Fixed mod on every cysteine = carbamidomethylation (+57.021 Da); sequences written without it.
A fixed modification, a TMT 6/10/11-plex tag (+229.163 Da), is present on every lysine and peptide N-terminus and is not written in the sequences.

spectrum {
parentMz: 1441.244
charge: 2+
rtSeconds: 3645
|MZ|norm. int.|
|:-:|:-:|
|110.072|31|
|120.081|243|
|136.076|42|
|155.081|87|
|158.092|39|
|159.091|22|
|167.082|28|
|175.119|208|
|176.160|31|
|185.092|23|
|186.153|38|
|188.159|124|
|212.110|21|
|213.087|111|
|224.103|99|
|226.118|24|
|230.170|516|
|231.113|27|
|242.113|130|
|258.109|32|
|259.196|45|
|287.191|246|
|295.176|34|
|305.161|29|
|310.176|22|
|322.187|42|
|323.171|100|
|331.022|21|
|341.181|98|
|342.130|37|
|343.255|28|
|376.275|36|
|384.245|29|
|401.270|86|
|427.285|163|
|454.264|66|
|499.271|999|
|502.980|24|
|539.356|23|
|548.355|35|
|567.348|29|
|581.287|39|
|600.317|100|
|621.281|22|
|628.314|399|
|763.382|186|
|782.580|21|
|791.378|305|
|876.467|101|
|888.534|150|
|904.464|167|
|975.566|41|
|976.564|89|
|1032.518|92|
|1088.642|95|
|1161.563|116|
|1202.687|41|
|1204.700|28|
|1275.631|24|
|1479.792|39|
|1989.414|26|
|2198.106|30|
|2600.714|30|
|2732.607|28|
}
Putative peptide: GPN(deam)EYIQEIEFENLSPGSVIIFR
Reliability: near certain
Modified residues: deamidation on N3; Chemical formula: C129[13C]4H202N29[15N]O41; Monoisotopic mass: 2880.4748 Da; Explained intensity: 80%; Backbone bonds with an ion: 15 of 22; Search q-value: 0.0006; Source protein: Glycogen debranching enzyme (Agl, F8VPN4); Location: 827-849; Species: Mus musculus; Observed mass: 2880.473 Da
Explained peaks: imm(F) at 120.081 | imm(Y) at 136.076 | int(PG) at 155.081 | y1-NH3 at 158.092 | int(SP-H2O) at 167.082 | y1 at 175.119 | int(SP) at 185.092 | int(PN(deam)) at 213.087 | int(SPG-H2O) at 224.103 | cleaved tag at 230.170 | int(SPG) at 242.113 | int(QE) at 258.109 | a1 at 259.196 | b1 at 287.191 | y2-NH3 at 305.161 | y2 at 322.187 | int(PGSV) at 341.181 | int(PN(deam)E) at 342.130 | b2 at 384.245 | int(PGSVI) at 454.264 | b3 at 499.271 | y4 at 548.355 | int(PGSVII) at 567.348 | a4 at 600.317 | b4 at 628.314 | a5 at 763.382 | b5 at 791.378 | a6 at 876.467 | y8 at 888.534 | b6 at 904.464 | y9 at 975.566 | b7 at 1032.518 | y10 at 1088.642 | b8 at 1161.563 | y11 at 1202.687

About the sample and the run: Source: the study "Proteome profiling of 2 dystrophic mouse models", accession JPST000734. Sample organism: Mus musculus. The sample: strain: C57BL/6 background; material: tibialis anterior muscle; health: mixed: healthy and Duchenne muscular dystrophy models; time: 16 weeks of age; multiplexed genotypes: wild type, mdx, mdx52 (3 mice each); fraction: IEF fraction 10. Protease for the digest: trypsin. MS instrument: Q Exactive | fragmentation: HCD.